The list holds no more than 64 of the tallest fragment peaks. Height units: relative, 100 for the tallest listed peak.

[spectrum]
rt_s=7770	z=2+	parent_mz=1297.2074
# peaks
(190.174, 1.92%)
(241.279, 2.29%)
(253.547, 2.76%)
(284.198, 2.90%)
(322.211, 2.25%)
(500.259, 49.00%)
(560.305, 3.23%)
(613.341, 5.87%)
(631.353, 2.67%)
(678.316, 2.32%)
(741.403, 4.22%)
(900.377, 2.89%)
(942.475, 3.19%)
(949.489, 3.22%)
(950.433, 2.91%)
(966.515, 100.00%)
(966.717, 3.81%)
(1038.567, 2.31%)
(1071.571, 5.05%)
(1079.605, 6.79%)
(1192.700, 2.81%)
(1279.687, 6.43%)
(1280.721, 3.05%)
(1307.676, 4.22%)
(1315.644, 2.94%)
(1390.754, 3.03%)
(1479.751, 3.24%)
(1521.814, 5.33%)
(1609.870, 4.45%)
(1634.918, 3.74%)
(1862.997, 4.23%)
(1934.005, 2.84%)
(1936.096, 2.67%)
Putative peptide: VALVEFANNLNQSLIPQQIPNNR picked at isotope +1 (0.90)
Calculated monoisotopic mass: 2591.3820 Da | Intensity explained: 82% | Cleavages seen: 12 of 22
Peak assignments: [(500.26, "y4"), (613.34, "y5"), (741.40, "y6"), (966.52, "y8"), (1079.61, "y9"), (1192.70, "y10"), (1279.69, "y11"), (1521.81, "y13"), (1634.92, "y14"), (1863.00, "y16"), (1934.01, "y17"), (284.20, "b3"), (1071.57, "b10"), (949.49, "y8-NH3"), (631.35, "y11-H2O^2+"), (1390.75, "y12-NH3"), (1609.87, "b15-NH3")]

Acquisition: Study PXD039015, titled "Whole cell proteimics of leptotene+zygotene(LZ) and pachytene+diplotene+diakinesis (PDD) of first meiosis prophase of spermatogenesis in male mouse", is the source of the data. The material is from Mus musculus. The study asks how L-2-hydroxyglutarate made by the testis-specific lactate dehydrogenase C affects centromeres and heterochromatin during male meiosis. This dataset compares whole-cell proteomes of FACS-sorted leptotene/zygotene cells with pachytene/diplotene/diakinesis germ cells from reporter mouse testes, with five to six replicates per stage. The protease used was trypsin. The instrument was Q Exactive Plus, and the fragmentation method was HCD.